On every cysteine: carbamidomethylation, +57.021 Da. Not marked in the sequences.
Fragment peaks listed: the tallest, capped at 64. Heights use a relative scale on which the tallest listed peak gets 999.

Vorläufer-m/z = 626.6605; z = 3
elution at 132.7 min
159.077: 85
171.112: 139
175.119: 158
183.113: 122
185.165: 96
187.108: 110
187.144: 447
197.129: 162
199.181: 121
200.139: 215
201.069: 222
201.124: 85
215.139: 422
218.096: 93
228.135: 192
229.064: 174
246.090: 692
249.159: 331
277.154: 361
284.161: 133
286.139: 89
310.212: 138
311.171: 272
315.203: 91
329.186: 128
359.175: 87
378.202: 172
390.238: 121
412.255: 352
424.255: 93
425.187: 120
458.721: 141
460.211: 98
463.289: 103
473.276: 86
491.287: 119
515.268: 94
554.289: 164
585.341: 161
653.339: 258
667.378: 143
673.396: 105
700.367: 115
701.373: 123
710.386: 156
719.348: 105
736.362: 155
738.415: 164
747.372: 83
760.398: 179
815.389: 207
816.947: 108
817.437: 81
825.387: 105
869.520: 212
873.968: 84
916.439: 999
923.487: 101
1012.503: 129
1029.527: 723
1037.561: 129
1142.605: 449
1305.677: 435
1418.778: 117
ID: MNLTIYLITDDKYFK
Estimated confidence: 0.99
Formula: C88H136N18O25S
Error: -2.6 ppm
Species: Aquifex aeolicus
Observed mass: 1876.960 Da
Order not fixed by the main ion series: K12-K15
Ions assigned: 585.341 (y4), 700.367 (y5), 815.389 (y6), 916.439 (y7), 458.721 (y7++), 1029.527 (y8), 515.268 (y8++), 1142.605 (y9), 1305.677 (y10), 653.339 (y10++), 1418.778 (y11), 760.398 (y12++), 816.947 (y13++), 873.968 (y14++), 246.090 (b2), 359.175 (b3), 736.362 (b6), 277.154 (y2-NH3), 1012.503 (y8-NH3), 701.373 (y11-NH3++), 229.064 (b2-NH3), 719.348 (b6-NH3), 218.096 (a2), 187.144 (int(LT-CO)), 197.129 (int(LT-H2O)), 200.139 (int(NL-CO)), 215.139 (int(LT)), 228.135 (int(NL)), 378.202 (int(TIY)), 390.238 (int(IYL)), 491.287 (int(LTIY))

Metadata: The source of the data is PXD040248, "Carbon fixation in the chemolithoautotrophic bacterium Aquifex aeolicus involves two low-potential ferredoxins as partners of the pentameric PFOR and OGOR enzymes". The origin of the sample is Aquifex aeolicus. Sample details: strain: VF5; material: cells; medium: SME mineral medium with H2/CO2 and thiosulfate; time: late exponential phase; extract: soluble fraction. Proteolytic enzyme: trypsin. Spectra from Q Exactive, fragmentation method HCD.